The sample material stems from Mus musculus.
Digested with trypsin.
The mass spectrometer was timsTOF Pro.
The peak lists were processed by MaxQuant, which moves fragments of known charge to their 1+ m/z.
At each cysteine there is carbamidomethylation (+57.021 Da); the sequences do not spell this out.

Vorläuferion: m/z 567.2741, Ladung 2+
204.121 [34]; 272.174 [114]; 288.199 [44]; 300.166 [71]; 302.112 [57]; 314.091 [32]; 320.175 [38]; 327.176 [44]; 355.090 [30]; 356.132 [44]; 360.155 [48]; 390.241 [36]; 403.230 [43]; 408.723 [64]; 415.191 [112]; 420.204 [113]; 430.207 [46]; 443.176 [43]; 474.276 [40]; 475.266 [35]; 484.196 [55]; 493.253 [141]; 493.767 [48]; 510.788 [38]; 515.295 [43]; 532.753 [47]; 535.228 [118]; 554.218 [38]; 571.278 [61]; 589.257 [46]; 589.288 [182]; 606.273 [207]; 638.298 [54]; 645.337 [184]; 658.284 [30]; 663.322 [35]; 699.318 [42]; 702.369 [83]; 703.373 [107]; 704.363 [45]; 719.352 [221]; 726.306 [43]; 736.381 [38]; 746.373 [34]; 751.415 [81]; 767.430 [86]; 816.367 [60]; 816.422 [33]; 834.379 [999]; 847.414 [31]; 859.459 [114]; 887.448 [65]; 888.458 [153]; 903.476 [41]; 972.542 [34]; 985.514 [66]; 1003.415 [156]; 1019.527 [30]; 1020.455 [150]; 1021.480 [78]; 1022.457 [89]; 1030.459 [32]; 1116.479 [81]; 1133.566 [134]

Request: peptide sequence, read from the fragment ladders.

The precursor, m/z 567.2741 with charge state 2+, has neutral mass 1132.534 Da.

y ions read from the C-terminal end; the starting point is water plus a proton (19.018):
y? 420.204: +401.186 = an unresolved gap
y? 535.228: +115.024 = D
y? 606.273: +71.045 = A
y? 719.352: +113.079 = L/I
y? 834.379: +115.027 = D
y? 1020.455: +186.076 = W
Going from the last y ion to the whole peptide (MH+): 113.09 = L/I

The b series goes from the N-terminus, and its starting value is a proton (1.007):
b2 300.166: +299.159 = a gap that may be L/I + W (this step gives no order)
b3 415.191: +115.025 = D

Reading, N- to C-terminus: LWDLAD<gap 401.186> (unresolved stretches are given as masses). Read L as L or I.

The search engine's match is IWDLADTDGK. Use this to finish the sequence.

401.186: TDGK, 401.191 by calculation
The whole peptide comes to 1132.540 Da, against 1132.534 measured.

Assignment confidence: high
Annotation:
ion	m/z
y4	420.204
y5	535.228
y6	606.273
y7	719.352
y8	834.379
y9	1020.455
b2	300.166
b3	415.191
y6-NH3	589.257
y8-H2O	816.367
y9-NH3	1003.415
a2	272.174